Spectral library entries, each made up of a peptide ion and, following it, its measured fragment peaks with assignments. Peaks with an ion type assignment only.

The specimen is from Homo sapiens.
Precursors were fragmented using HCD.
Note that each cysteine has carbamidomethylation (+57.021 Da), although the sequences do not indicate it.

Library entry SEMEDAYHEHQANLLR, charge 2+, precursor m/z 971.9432
picco 110.0722 int. 14 <Imm-H>,
picco 136.0766 int. 9 <Imm-Y>,
picco 175.1202 int. 39 <y_1>,
picco 217.0839 int. 11 <b_2>,
picco 261.0907 int. 11 <int. EM>,
picco 515.3351 int. 13 <y_4>,
picco 559.2968 int. 12 <y_9²⁺>,
picco 586.3718 int. 39 <y_5>,
picco 714.4295 int. 51 <y_6>,
picco 851.4901 int. 100 <y_7>,
picco 980.5317 int. 82 <y_8>,
picco 1117.6035 int. 88 <y_9>,
picco 1280.6558 int. 38 <y_10>
ID confidence: very high, 99%

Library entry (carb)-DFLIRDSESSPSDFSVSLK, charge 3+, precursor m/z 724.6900
picco 129.1032 int. 21 <y_1-H2O>,
picco 130.0873 int. 6 <y_1-NH3>,
picco 147.1138 int. 12 <y_1>,
picco 157.0980 int. 9 <int. SP-CO>,
picco 173.1295 int. 47 <int. SL-CO>,
picco 183.1141 int. 15 <int. SL-H2O>,
picco 185.0934 int. 11 <int. SP>,
picco 201.1246 int. 47 <int. SL>,
picco 278.1150 int. 6 <a_2>,
picco 282.1829 int. 30 <int. VSL-H2O>,
picco 300.1205 int. 12 <int. PSD>,
picco 300.1931 int. 7 <int. VSL>,
picco 347.2310 int. 21 <y_3>,
picco 446.3003 int. 7 <y_4>,
picco 490.2617 int. 85 <y_9²⁺>,
picco 533.3336 int. 13 <y_5>,
picco 533.7760 int. 9 <y_10²⁺>,
picco 680.4090 int. 20 <y_6>,
picco 795.4312 int. 28 <y_7>,
picco 803.4037 int. 7 <b_6>,
picco 882.4634 int. 48 <y_8>,
picco 890.4317 int. 5 <b_7>,
picco 961.5048 int. 7 <y_9-H2O>,
picco 979.5145 int. 100 <y_9>,
picco 1066.5460 int. 15 <y_10>,
picco 1088.4948 int. 7 <b_9-H2O>,
picco 1106.5115 int. 6 <b_9>,
picco 1153.5800 int. 18 <y_11>,
picco 1175.5302 int. 6 <b_10-H2O>,
picco 1193.5360 int. 7 <b_10>,
picco 1484.6924 int. 6 <y_14>
ID confidence: very high, 99%

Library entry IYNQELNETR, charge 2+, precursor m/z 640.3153
picco 101.0713 int. 7 <Imm-Q>,
picco 136.0753 int. 99 <Imm-Y>,
picco 158.0921 int. 6 <y_1-NH3>,
picco 175.1183 int. 40 <y_1>,
picco 216.0981 int. 9 <int. NE-CO>,
picco 226.0811 int. 11 <int. NE-H2O>,
picco 243.1076 int. 17 <int. NQ>,
picco 244.0912 int. 3 <int. NE>,
picco 249.1587 int. 100 <a_2>,
picco 258.1077 int. 7 <int. QE>,
picco 276.1658 int. 31 <y_2>,
picco 277.1527 int. 31 <b_2>,
picco 278.1128 int. 13 <int. YN>,
picco 372.1504 int. 11 <int. NQE>,
picco 391.1965 int. 8 <b_3>,
picco 405.2082 int. 8 <y_3>,
picco 436.2156 int. 3 <y_7-H2O²⁺>,
picco 519.2512 int. 33 <b_4>,
picco 632.3342 int. 47 <y_5>,
picco 743.3680 int. 8 <b_6-H2O>,
picco 761.3771 int. 40 <b_6>,
picco 872.4102 int. 8 <y_7-NH3>,
picco 889.4346 int. 31 <y_7>,
picco 986.4529 int. 13 <b_8-H2O>,
picco 1003.4767 int. 77 <y_8>,
picco 1149.5052 int. 7 <y_9-NH3>,
picco 1166.5377 int. 12 <y_9>
ID confidence: very high, 99%